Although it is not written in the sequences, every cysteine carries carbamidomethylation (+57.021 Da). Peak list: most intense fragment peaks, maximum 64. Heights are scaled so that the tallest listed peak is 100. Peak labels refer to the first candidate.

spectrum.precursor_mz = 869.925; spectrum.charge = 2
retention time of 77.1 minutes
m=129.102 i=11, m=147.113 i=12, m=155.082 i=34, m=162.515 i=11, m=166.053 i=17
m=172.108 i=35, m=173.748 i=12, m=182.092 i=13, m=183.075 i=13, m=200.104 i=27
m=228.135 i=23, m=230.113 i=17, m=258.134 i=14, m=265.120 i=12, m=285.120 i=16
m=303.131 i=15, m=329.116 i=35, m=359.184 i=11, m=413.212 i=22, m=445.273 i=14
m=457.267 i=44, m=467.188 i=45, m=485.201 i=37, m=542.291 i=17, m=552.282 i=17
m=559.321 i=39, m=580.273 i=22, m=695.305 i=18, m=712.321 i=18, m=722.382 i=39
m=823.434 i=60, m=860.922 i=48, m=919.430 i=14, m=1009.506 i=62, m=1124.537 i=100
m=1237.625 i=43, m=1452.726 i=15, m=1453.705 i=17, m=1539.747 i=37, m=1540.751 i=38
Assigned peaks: y9 (1124.537); y8 (1009.506); y7 (823.434); precursor-H2O^2 (860.922); y10 (1237.625); y6 (722.382); y5 (559.321); y14+i (1540.751); b6-NH3 (485.201); y14 (1539.747); a2 (172.108); b2 (200.104); internal-NQGI (413.212); b8-H2O (712.321); y5-NH3 (542.291); internal-SGGT (303.131); y13 (1452.726); y4 (445.273); b2-H2O (182.092); b2-NH3 (183.075); y1 (147.113); internal-TY (265.120); y1-H2O (129.102)
Call: QASGGTIDWTYNQGIK
Confidence in the match: high
Next best: -
Share of listed intensity explained: 66%
Bond coverage: 10 of 15
Protein match: Carboxypeptidase A1 (cpa5, Q6PHV5)
Neutral mass: 1737.835 Da
Order taken from the database: Q1-A2, G4-T6, Q13-I15

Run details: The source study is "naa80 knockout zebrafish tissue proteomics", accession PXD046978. Organism(s): Danio rerio. Tissue lysis in NP-40 buffer, reduction/alkylation, protein aggregation capture on magnetic beads, trypsin/LysC digestion, C18 desalting; nanoLC 50 cm C18, 195 min gradient, Orbitrap Exploris 480 DDA Top15 HCD. Protease used: trypsin. Mass spectrometer Orbitrap Exploris 480, fragmentation HCD.